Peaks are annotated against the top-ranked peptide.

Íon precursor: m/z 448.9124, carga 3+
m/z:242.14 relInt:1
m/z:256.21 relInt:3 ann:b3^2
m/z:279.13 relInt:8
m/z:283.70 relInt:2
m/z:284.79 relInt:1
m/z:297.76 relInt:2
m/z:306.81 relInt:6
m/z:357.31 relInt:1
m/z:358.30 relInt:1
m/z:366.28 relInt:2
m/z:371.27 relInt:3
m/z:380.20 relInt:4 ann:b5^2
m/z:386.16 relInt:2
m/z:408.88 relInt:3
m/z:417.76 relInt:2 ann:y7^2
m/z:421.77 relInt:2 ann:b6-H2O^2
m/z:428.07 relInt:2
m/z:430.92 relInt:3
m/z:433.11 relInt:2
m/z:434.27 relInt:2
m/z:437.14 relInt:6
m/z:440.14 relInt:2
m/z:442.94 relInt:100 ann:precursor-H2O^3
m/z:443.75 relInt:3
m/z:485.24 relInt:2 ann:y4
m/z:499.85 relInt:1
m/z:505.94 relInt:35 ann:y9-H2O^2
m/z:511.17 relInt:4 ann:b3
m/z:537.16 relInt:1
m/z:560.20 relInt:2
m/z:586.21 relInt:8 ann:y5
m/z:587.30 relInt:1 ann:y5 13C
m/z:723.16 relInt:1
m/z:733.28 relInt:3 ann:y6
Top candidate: (tmt)-SGHTFTVNPR
Match confidence: 0.99
Calculated mass: 1343.7149 Da; Error: +0.4 ppm; Share of listed intensity explained: 75%; Backbone bonds with an ion: 4 of 9; Protein's organism: Mus musculus; Observed mass: 1343.715 Da

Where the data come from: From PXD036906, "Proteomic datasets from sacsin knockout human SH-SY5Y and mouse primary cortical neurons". Sample organism: Mus musculus. Proteins were subjected to digestion with trypsin. Fragmentation | CID. Fragment tolerance: 0.5 m/z.